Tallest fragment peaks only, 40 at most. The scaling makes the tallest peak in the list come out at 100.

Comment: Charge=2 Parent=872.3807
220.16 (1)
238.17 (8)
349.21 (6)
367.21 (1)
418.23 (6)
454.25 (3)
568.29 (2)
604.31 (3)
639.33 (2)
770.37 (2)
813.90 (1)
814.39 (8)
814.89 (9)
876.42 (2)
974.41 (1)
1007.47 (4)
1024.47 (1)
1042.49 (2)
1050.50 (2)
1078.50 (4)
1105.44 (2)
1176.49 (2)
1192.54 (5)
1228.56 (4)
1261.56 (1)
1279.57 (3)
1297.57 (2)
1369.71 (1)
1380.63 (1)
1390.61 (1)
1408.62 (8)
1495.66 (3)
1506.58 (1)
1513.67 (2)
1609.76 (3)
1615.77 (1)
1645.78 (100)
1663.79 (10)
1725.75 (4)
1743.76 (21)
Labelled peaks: 238.17: y2; 367.21: y3; 454.25: y4; 568.29: y5; 639.33: y6; 770.37: y7; 1042.49: y11; 1228.56: y12; 349.21: b2; 974.41: b8; 1105.44: b9; 1176.49: b10; 1506.58: b13; 220.16: y2-H2O; 1024.47: y11-H2O; 1297.57: y13-H3PO4; 418.23: b3-H3PO4; 604.31: b4-H3PO4; 876.42: b8-H3PO4; 1007.47: b9-H3PO4; 1078.50: b10-H3PO4; 1192.54: b11-H3PO4; 1279.57: b12-H3PO4; 1408.62: b13-H3PO4; 1495.66: b14-H3PO4; 1743.76: parent
Best candidate: R[+6.0201]WS[+79.9663]WGGSAMANSESK[+4.0251], 99%
Formula: C64[13C]6H101[2H]4N22O26PS | Theoretical neutral mass: 1742.7481 Da | Explained intensity: 41% | Bonds covered: 9 of 14 | From protein: MAP7 domain-containing protein 3 (MAP7D3, Q8IWC1) | Taxon: Homo sapiens | Precursor neutral mass: 1742.747 Da | Residues the ladder does not order: R1-W2, G5-A8, S14-K15

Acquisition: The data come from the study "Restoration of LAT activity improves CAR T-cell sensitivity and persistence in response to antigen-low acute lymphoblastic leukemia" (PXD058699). organism=Homo sapiens. The peptides come from proteins digested with trypsin. Acquisition instrument: Q Exactive HF-X. Note that fragments of known charge are reported as if singly charged.